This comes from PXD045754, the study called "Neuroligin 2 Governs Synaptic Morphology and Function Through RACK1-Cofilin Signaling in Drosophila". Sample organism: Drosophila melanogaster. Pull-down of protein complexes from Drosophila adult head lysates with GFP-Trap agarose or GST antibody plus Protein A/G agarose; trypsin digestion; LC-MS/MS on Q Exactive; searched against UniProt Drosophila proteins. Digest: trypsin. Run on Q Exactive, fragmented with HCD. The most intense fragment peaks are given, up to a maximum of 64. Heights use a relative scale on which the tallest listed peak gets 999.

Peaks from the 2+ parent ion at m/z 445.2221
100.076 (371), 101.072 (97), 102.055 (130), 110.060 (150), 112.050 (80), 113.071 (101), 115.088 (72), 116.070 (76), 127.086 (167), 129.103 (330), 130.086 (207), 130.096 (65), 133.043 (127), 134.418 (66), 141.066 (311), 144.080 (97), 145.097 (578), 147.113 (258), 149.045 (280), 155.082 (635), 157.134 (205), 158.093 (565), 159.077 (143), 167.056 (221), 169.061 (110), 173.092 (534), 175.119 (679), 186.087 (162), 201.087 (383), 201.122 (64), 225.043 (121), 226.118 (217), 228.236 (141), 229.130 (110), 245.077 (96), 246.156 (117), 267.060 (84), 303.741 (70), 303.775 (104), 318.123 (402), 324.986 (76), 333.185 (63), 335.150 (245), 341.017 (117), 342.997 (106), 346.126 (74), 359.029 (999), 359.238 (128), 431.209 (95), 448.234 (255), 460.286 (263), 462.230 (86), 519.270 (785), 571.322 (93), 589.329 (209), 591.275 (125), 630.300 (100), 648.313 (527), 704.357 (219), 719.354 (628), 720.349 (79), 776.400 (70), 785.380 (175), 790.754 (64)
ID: NADETLAR
Confidence in the match: 0.99
Molecular formula: C35H60N12O15
Intensity explained: 19%
Order not shown by the fragments: N1-A2
What each peak is: y1 at 175.119; a2 at 158.093; y4 at 460.286; y6 at 704.357; y5 at 589.329; b2 at 186.087; E immonium at 102.055; y3 at 359.238; y2 at 246.156; y2-NH3 at 229.130; b2-NH3 at 169.061; y5-H2O at 571.322